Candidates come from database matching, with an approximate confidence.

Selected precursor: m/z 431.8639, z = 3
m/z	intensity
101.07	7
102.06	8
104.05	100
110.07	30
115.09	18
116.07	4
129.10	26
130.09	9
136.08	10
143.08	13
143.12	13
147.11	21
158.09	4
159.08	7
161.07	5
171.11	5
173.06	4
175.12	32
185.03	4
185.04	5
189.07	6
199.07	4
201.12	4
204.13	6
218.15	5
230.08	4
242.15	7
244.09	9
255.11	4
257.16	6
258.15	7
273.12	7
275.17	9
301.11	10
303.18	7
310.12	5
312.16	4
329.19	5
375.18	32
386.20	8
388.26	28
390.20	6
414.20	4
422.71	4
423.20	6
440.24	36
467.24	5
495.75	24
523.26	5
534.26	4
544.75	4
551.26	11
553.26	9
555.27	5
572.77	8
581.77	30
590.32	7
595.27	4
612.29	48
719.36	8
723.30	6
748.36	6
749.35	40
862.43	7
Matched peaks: [(175.12, "y1 +R"), (303.18, "y2 +Q"), (440.24, "y3 +H"), (555.27, "y4 +D"), (612.29, "y5 +G"), (749.35, "y6 +H"), (375.18, "y6++"), (862.43, "y7 +L"), (467.24, "y8++ +A"), (495.75, "y9++ +G"), (553.26, "y10++ +N[Deamidated]"), (581.77, "y11++ +G"), (189.07, "b2 +MG"), (158.09, "y1-NH3"), (544.75, "y10-NH3++"), (572.77, "y11-H2O++"), (161.07, "a2"), (173.06, "int. GN[Deamidated]"), (230.08, "int. GN[Deamidated]G"), (242.15, "int. GAL"), (244.09, "int. N[Deamidated]GA"), (301.11, "int. GN[Deamidated]GA"), (310.12, "int. HGD"), (101.07, "Imm-Q"), (104.05, "Imm-M"), (110.07, "Imm-H")]
Interpretation: MGN[Deamidated]GALHGDHQR (0.99)
Modified residues: deamidation on N3
Monoisotopic mass: 1292.5680 Da
Matched intensity: 61%
Bond coverage: 11 of 11
Taxon: Homo sapiens
Precursor neutral mass: 1292.570 Da
Order not fixed by the main ion series: none

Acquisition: The sample derives from Homo sapiens. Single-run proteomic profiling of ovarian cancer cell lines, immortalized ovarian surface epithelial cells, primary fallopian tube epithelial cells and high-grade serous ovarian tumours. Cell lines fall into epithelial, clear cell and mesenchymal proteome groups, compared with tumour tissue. The sample: material: high-grade serous ovarian tumour tissue; clinical group: high-grade serous ovarian cancer. Proteolysis: trypsin. Peptides were fragmented with HCD.